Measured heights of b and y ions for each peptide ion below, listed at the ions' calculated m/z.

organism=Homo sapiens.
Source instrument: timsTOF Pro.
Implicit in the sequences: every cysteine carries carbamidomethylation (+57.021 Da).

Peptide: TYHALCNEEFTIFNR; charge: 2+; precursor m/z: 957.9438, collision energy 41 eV
```
MZ 289.162; y 18; ann y2
MZ 402.177; y 100; ann b3
MZ 436.230; y 67; ann y3
MZ 473.214; y 81; ann b4
MZ 549.314; y 32; ann y4
MZ 586.298; y 78; ann b5
MZ 650.362; y 23; ann y5
MZ 746.329; y 23; ann b6
MZ 797.430; y 6; ann y6
MZ 860.372; y 14; ann b7
MZ 926.473; y 12; ann y7
MZ 989.415; y 17; ann b8
MZ 1055.516; y 10; ann y8
MZ 1118.457; y 3; ann b9
MZ 1169.559; y 12; ann y9
MZ 1265.526; y 10; ann b10
MZ 1329.589; y 15; ann y10
MZ 1442.673; y 15; ann y11
MZ 1479.657; y 17; ann b12
MZ 1513.710; y 12; ann y12
MZ 1650.769; y 9; ann y13
```

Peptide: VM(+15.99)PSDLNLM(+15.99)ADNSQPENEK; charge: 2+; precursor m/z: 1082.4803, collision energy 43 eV
```
MZ 247.111; y 47; ann b2
MZ 276.155; y 52; ann y2
MZ 344.164; y 43; ann b3
MZ 390.198; y 39; ann y3
MZ 431.196; y 55; ann b4
MZ 519.241; y 8; ann y4
MZ 546.223; y 35; ann b5
MZ 616.294; y 100; ann y5
MZ 659.307; y 43; ann b6
MZ 744.352; y 34; ann y6
MZ 773.350; y 34; ann b7
MZ 831.384; y 25; ann y7
MZ 886.434; y 45; ann b8
MZ 945.427; y 46; ann y8
MZ 1033.469; y 29; ann b9
MZ 1060.454; y 30; ann y9
MZ 1104.506; y 36; ann b10
MZ 1131.491; y 16; ann y10
MZ 1278.527; y 18; ann y11
MZ 1391.611; y 28; ann y12
MZ 1548.667; y 20; ann b14
MZ 1618.738; y 8; ann y14
```

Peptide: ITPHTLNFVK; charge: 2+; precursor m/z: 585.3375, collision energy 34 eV
```
MZ 215.139; y 31; ann b2
MZ 246.181; y 13; ann y2
MZ 393.250; y 25; ann y3
MZ 449.251; y 57; ann b4
MZ 507.293; y 45; ann y4
MZ 550.298; y 20; ann b5
MZ 620.377; y 23; ann y5
MZ 721.424; y 100; ann y6
MZ 777.425; y 23; ann b7
MZ 858.483; y 52; ann y7
MZ 924.494; y 42; ann b8
MZ 955.536; y 39; ann y8
MZ 1056.584; y 23; ann y9
```

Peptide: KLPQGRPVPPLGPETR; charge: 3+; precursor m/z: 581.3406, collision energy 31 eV
```
MZ 242.186; y 31; ann b2
MZ 276.167; y 22; ann y2
MZ 385.214; y 28; ann y7^2
MZ 433.740; y 18; ann y8^2
MZ 487.301; y 36; ann b9^2
MZ 502.262; y 12; ann y4
MZ 559.283; y 21; ann y5
MZ 638.362; y 12; ann y12^2
MZ 672.367; y 8; ann y6
MZ 702.391; y 17; ann y13^2
MZ 750.918; y 100; ann y14^2
MZ 769.420; y 41; ann y7
MZ 784.451; y 18; ann b15^2
MZ 807.460; y 25; ann y15^2
MZ 866.473; y 5; ann y8
MZ 876.541; y 17; ann b8
MZ 1062.594; y 4; ann y10
```

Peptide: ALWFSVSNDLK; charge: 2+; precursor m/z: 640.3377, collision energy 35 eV
```
MZ 260.197; y 40; ann y2
MZ 371.208; y 64; ann b3
MZ 375.224; y 26; ann y3
MZ 489.267; y 10; ann y4
MZ 518.276; y 30; ann b4
MZ 576.299; y 67; ann y5
MZ 605.308; y 39; ann b5
MZ 675.367; y 32; ann y6
MZ 762.399; y 100; ann y7
MZ 909.468; y 72; ann y8
MZ 1095.547; y 7; ann y9
```

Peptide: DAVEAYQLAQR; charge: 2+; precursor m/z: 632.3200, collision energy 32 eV
```
MZ 286.140; y 36; ann b3
MZ 303.178; y 43; ann y2
MZ 374.215; y 49; ann y3
MZ 415.182; y 47; ann b4
MZ 486.219; y 38; ann b5
MZ 487.299; y 43; ann y4
MZ 615.357; y 48; ann y5
MZ 649.283; y 28; ann b6
MZ 777.341; y 28; ann b7
MZ 778.421; y 70; ann y6
MZ 849.458; y 56; ann y7
MZ 978.500; y 100; ann y8
MZ 1077.569; y 6; ann y9
```

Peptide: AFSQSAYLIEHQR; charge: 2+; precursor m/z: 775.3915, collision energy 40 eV
```
MZ 219.113; y 55; ann b2
MZ 303.178; y 34; ann y2
MZ 306.145; y 42; ann b3
MZ 440.236; y 39; ann y3
MZ 521.235; y 36; ann b5
MZ 569.279; y 81; ann y4
MZ 682.363; y 99; ann y5
MZ 755.336; y 45; ann b7
MZ 795.447; y 100; ann y6
MZ 868.420; y 38; ann b8
MZ 958.510; y 55; ann y7
MZ 981.504; y 15; ann b9
MZ 1029.548; y 32; ann y8
MZ 1116.580; y 56; ann y9
MZ 1244.638; y 49; ann y10
MZ 1247.605; y 33; ann b11
MZ 1331.670; y 31; ann y11
```

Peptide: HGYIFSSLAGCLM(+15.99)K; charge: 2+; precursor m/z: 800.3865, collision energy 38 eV
```
MZ 195.088; y 23; ann b2
MZ 294.148; y 51; ann y2
MZ 358.151; y 100; ann b3
MZ 471.235; y 78; ann b4
MZ 567.263; y 43; ann y4
MZ 618.303; y 15; ann b5
MZ 624.284; y 42; ann y5
MZ 695.321; y 14; ann y6
MZ 705.336; y 28; ann b6
MZ 792.367; y 24; ann b7
MZ 808.406; y 45; ann y7
MZ 895.438; y 20; ann y8
MZ 905.452; y 16; ann b8
MZ 976.489; y 37; ann b9
MZ 982.470; y 47; ann y9
MZ 1033.510; y 15; ann b10
MZ 1129.538; y 23; ann y10
MZ 1193.541; y 11; ann b11
MZ 1242.622; y 7; ann y11
MZ 1306.625; y 24; ann b12
MZ 1405.685; y 22; ann y12
MZ 1453.660; y 16; ann b13
MZ 1462.707; y 35; ann y13
```